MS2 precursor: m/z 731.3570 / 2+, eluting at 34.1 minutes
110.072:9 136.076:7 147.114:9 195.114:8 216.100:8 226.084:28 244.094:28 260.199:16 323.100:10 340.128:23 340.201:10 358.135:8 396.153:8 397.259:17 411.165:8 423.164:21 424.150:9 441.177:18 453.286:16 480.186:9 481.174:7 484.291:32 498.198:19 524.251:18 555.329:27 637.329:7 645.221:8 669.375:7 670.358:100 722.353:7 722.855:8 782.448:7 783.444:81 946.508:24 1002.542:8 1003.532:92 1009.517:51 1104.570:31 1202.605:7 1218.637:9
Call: ENNTGYIN[Deamidated]ASHIK
Assignment confidence: 0.99
Molecular formula: C62H96N18O23 | Error: +6.8 ppm | Explained intensity: 73% | Backbone bonds with an ion: 11 of 12 | Residues whose order the peaks leave open: E1-N2
Annotation:
immonium H 110.072
immonium Y 136.076
y1 147.114
a2 216.100
b2-H2O 226.084
b2 244.094
y2 260.199
b3-H2O 340.128
b3 358.135
y3 397.259
int N[Deamidated]ASH 411.165
b4-H2O 441.177
y4 484.291
b5-H2O 498.198
y5 555.329
y6 670.358
prec-H2O²⁺ 722.353
prec-H2O²⁺ isotope 722.855
y7 783.444
y8 946.508
y9 1003.532
y10 1104.570

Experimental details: The sample under study is from Homo sapiens. Proteolysis was carried out with trypsin. Fragmented by HCD.